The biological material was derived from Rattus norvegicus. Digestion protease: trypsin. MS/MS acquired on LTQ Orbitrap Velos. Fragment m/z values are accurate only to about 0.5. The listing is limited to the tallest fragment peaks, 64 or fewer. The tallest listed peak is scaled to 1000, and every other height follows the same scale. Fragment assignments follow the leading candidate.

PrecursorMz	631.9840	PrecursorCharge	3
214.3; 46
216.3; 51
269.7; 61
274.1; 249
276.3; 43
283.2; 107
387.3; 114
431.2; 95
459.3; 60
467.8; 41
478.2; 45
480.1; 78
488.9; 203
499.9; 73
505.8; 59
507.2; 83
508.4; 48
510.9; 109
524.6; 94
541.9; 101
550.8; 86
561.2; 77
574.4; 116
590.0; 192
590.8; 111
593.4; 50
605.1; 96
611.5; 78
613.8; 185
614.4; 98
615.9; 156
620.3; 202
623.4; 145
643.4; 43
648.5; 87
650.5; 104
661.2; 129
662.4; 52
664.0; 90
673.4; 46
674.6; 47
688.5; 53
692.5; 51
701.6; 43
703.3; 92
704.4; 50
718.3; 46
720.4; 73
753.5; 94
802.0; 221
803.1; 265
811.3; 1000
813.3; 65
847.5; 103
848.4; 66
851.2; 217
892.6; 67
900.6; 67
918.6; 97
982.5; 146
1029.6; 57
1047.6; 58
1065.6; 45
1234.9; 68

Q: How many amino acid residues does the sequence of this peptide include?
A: 17 residues.

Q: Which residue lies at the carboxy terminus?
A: Arginine (R)

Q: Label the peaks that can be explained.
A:
274.1 → y2
574.4 → y5
673.4 → y6
847.5 → y8
918.6 → y9
1065.6 → y10
387.3 → b3
488.9 → b8^2
1047.6 → b9
611.5 → b11^2
661.2 → b12^2
753.5 → b14^2
811.3 → b15^2
900.6 → y9-H2O
688.5 → y13-H2O^2
1029.6 → b9-H2O
802.0 → b15-H2O^2
524.6 → b9^2 or y10-H2O^2
848.4 → y8 iso1

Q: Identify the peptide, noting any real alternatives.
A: TRENAEKFASSVQGDVR 99%

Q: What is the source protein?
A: Ketimine reductase mu-crystallin (Crym, Q9QYU4), residues 169 to 185.

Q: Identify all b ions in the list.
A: b3, b8, b9, b11, b12, b14 and b15.

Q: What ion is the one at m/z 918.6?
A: m/z 918.6 is identified as y9, representing the last 9 residues (ASSVQGDVR), charge 1+.